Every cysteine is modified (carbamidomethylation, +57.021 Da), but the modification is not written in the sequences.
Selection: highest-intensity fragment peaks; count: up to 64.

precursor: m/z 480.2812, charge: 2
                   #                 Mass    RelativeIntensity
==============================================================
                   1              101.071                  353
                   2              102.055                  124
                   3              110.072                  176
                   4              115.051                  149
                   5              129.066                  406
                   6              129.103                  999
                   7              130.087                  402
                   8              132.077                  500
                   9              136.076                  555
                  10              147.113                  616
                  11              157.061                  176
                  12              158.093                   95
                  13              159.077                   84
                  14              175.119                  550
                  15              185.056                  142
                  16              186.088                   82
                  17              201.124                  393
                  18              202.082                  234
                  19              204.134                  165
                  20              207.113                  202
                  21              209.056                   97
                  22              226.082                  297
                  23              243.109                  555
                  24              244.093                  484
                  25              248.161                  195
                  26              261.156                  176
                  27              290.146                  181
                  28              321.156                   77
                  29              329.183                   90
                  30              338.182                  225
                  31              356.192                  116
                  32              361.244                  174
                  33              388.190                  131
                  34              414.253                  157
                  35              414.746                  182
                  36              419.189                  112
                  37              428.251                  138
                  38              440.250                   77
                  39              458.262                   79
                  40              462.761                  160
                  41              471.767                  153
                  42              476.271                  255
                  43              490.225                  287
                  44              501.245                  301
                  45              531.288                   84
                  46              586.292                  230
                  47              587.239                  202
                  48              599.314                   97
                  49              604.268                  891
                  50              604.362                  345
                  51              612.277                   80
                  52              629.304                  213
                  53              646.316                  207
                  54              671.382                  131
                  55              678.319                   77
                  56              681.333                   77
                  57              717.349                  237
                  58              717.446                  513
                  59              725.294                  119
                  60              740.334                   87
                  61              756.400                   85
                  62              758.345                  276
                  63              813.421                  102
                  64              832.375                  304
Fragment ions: 147.113 is y1 +K | 248.161 is y2 +T | 361.244 is y3 +L | 476.271 is y4 +D | 604.362 is y5 +K | 717.446 is y6 +I | 243.109 is b2 +NQ | 356.192 is b3 +I | 599.314 is b5 +KD | 129.103 is y1-18 | 130.087 is y1-17 | 458.262 is y4-18 | 414.253 is y7-18^2 | 414.746 is y7-17^2 | 226.082 is b2-17 | 338.182 is b3-18 | 471.767 is prec-17^2 | 101.071 is imm Q
Peptide call: NQIKDLTK [99%]
Modified residues: none; Calculated mass: 958.5447 Da; Error: +3.2 ppm; Share of listed intensity explained: 37%; Bond coverage: 6 of 7; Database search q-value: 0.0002

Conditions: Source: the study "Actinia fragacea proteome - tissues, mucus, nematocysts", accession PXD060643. The sample derives from Actinia fragacea. Recorded for this sample: extract: SDT buffer protein extract, trypsin digest. Protein digestion was performed with trypsin. The peptide ions were fragmented by HCD; the mass spectrometer was Q Exactive HF.